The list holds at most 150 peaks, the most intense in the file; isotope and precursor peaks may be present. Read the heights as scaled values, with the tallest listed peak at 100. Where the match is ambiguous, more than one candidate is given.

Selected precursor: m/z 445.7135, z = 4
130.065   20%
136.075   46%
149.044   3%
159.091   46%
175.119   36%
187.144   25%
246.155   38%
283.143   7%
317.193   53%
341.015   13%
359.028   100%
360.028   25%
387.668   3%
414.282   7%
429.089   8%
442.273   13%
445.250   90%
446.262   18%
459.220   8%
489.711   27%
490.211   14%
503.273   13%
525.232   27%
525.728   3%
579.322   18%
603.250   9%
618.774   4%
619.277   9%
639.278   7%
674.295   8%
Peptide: FGHGGGNVHDALDWAAR - 90%
PTMs: none
Molecular formula: C78H110N26O23
Precursor error: +0.7 ppm
Matched intensity: 39%
Cleavages seen: 7 of 16
Protein: tRNA pseudouridine synthase D (truD, Q88MF2)
Location: 167-183
Organism: Pseudomonas putida
Annotation: 159.091 -> imm(W), 175.119 -> y1, 246.155 -> y2, 317.193 -> y3, 459.220 -> y8++, 489.711 -> b10++, 490.211 -> b10++ M+1, 503.273 -> y4, 525.232 -> b11++, 639.278 -> b13++

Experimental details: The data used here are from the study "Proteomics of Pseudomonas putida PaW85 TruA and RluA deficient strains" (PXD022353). The analysed material came from Pseudomonas putida KT2440. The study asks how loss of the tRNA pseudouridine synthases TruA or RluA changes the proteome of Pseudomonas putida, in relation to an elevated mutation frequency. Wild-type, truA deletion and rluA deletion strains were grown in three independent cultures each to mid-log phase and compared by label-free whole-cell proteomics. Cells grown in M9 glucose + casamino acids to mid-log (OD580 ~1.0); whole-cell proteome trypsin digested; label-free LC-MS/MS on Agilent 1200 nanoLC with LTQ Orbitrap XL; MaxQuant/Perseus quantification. The sample: strain: PaW85 (KT2440 isogenic); material: whole cells; genotype: truA deletion; medium: M9 glucose + casamino acids; time: mid-log phase. The enzyme used for digestion was trypsin. Run on LTQ Orbitrap XL.